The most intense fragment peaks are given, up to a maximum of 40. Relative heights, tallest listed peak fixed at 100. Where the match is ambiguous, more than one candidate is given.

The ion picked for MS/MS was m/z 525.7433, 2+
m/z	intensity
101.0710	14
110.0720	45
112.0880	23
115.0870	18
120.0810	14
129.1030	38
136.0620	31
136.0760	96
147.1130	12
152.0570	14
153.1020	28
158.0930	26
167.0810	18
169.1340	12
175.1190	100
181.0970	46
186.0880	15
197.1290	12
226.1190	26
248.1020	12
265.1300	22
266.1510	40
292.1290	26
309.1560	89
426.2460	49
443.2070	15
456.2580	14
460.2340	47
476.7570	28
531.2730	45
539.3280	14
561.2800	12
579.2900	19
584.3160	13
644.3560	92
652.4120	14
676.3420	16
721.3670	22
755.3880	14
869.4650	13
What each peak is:
y1	175.1190
y4	460.2340
y5	531.2730
y6	644.3560
y8	869.4650
y1-17	158.0930
y4-17	443.2070
y7-17	755.3880
b2-98	181.0970
b3-98	309.1560
b7-98	721.3670
prec-98^2	476.7570
PQ internal	226.1190
Imm-Q	101.0710
Imm-R-17	112.0880
Suggested sequence: T(ph)PQLAPMGR
Probability correct: 0.99
PTMs: phosphorylation on T1
Precursor mass error: -0.8 ppm
Explained intensity: 50%
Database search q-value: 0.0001
Taxon: Neurospora crassa
Observed mass: 1049.472 Da
Order taken from the database: P2-Q3, P6-G8

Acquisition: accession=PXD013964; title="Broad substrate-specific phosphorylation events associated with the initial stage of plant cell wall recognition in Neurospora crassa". Sample species: Neurospora crassa. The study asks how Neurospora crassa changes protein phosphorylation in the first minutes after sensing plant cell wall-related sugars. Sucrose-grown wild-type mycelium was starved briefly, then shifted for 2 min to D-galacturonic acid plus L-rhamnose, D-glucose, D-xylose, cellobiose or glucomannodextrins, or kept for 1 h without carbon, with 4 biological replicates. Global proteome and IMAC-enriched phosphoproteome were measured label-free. Experimental condition: strain: FGSC 2489; genotype: wild type; medium: Vogel's salts, pre-grown on 2% sucrose; treatment: D-xylose; dose: 2 mM; time: 2 minute; extract: IMAC phosphopeptide enrichment. Protease for the digest: trypsin. What were the spectra measured on? Q Exactive.